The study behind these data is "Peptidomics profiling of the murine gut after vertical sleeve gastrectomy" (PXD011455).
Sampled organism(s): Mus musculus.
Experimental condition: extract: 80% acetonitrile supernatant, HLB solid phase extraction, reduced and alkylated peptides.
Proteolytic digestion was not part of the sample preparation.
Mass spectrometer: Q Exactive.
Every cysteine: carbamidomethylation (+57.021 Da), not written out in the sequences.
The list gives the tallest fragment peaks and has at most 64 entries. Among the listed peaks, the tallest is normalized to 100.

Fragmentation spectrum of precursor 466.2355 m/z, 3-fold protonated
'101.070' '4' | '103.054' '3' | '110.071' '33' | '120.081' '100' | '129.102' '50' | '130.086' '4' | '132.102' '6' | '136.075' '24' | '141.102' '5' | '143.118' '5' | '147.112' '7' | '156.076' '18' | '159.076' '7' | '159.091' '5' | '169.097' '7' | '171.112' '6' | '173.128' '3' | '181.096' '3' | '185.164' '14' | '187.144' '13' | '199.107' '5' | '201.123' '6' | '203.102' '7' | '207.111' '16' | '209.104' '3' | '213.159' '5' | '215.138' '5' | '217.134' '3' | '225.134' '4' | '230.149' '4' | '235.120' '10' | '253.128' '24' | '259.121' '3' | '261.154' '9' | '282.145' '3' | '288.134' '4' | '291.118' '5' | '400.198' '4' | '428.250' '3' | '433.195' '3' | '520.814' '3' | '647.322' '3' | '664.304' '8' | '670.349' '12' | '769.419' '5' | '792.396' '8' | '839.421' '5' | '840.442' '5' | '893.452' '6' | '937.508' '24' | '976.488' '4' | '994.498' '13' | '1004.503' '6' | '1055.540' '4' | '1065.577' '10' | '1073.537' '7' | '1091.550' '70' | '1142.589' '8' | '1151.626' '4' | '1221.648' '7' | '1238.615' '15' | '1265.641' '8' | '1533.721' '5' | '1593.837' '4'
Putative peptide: ASFPTTKTYFPH (confidence 99%)
Modifications: none
Chemical formula: C67H93N15O18
Calculated monoisotopic mass: 1395.6823 Da
Mass error: +1.7 ppm
Explained intensity: 56%
Backbone bonds with an ion: 9 of 11
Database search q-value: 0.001
Observed mass: 1395.685 Da
Residues the ladder does not order: A1-S2, T8-Y9
Interpreted peaks: 120.08: imm. F, 1091.55: y9, 110.07: imm. H, 136.08: imm. Y, 253.13: y2, 156.08: y1, 1238.62: y10, 994.50: y8, 235.12: y2-H2O, 792.40: y6, 664.30: y5, 203.10: int(TT), 159.08: b2, 1073.54: y9-H2O, 171.11: int(PT-CO), 893.45: y7, 199.11: int(PT), 976.49: y8-H2O, 400.20: y3, 288.13: b3-H2O, 230.15: int(TK), 428.25: int(PTTK), 181.10: int(PT-H2O)